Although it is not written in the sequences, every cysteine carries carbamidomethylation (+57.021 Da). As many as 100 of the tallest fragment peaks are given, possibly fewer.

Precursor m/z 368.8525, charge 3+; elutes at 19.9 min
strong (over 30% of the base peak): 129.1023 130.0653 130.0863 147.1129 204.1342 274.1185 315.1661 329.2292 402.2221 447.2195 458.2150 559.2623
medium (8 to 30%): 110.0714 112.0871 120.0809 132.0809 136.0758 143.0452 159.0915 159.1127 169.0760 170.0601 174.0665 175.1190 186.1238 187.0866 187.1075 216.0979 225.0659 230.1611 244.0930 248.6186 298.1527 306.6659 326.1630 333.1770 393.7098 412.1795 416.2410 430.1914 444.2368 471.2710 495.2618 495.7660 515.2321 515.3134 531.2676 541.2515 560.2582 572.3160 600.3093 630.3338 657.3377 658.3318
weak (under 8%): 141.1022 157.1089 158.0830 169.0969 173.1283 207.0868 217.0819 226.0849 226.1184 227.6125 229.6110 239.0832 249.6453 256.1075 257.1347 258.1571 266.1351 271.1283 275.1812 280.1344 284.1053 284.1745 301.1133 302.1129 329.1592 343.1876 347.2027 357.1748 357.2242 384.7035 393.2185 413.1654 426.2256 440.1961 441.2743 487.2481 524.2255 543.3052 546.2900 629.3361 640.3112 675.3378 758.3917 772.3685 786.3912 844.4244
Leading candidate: DWRTVNEGK
Estimated confidence: 99%
Modifications: none
Explained intensity: 61%
Order taken from the database: none
Annotation:
204.13,y2
129.10,y1-H2O
315.17,y3-H2O
274.12,a2
402.22,y7++
447.22,y4
147.11,y1
130.09,y1-NH3
458.22,b3
559.26,b4
430.19,y4-NH3
186.12,y2-H2O
333.18,y3
531.27,a4
393.71,y7-NH3++
471.27,internal RTVN
244.09,internal NE
541.25,b4-H2O
658.33,b5
187.11,y2-NH3
159.09,immonium W
444.24,internal WRT
495.77,y8++ isotope
495.26,y8++
630.33,a5
216.10,internal NE-CO
230.16,internal RT-CO
112.09,immonium R-NH3
393.22,y7-H2O++
302.11,b2
357.22,internal RTV
343.19,internal WR
284.11,b2-H2O
546.29,y5
258.16,internal RT
426.23,internal WRT-H2O
543.31,internal WRTV
280.13,b4++
271.13,b4-H2O++
772.37,b6
301.11,internal NEG
229.61,b3++

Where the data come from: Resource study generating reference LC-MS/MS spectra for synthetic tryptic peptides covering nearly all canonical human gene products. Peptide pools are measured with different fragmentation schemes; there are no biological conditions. Conditions of this sample: run type: standard. Fragmentation technique: HCD. These are synthetic peptides, not a digest.